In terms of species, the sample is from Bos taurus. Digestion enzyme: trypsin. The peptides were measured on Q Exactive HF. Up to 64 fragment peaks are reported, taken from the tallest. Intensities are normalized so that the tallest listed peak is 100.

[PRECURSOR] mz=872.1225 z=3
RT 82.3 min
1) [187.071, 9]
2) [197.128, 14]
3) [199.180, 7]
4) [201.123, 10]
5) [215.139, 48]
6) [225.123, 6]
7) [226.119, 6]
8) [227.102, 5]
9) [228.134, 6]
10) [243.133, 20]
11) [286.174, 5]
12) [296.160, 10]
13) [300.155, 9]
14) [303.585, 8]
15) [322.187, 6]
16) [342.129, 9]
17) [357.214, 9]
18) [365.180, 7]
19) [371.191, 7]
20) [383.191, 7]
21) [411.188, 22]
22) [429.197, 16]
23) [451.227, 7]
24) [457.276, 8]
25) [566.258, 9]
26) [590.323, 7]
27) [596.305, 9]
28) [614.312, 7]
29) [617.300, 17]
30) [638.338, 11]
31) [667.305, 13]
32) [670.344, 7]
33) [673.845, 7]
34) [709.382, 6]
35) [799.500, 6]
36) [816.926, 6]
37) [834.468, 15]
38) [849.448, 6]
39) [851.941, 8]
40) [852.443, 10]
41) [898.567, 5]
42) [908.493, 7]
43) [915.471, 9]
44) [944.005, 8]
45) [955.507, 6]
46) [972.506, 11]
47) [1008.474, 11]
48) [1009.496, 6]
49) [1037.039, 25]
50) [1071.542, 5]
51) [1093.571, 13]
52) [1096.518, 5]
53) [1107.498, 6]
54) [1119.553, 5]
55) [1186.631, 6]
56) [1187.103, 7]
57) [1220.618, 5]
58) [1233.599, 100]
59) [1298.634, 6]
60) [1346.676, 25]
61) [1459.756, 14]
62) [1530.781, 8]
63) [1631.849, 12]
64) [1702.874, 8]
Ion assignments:
187.071	AD internal
215.139	a2
225.123	b2-H2O
226.119	y3^2+
243.133	b2
286.174	a3
296.160	b3-H2O
300.155	IAD internal
322.187	y2
357.214	ALAT internal
371.191	LGEA internal
411.188	b4-H2O
429.197	b4
451.227	y3
566.258	y4
617.300	y9^2+
673.845	y10^2+
851.941	y14^2+
852.443	y14^2+ isotope
908.493	y15^2+
944.005	y16^2+
1008.474	y7
1037.039	y18^2+
1093.571	y19^2+
1186.631	y21^2+
1220.618	b22^2+
1233.599	y9
1346.676	y10
1459.756	y11
1530.781	y12
1631.849	y13
1702.874	y14
Rank 1: EIADLGEALATAIIPQWQKDEFR - 99%
Elemental formula: C118H184N30O37
Matched intensity: 66%
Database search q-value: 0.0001
Measured neutral mass: 2613.346 Da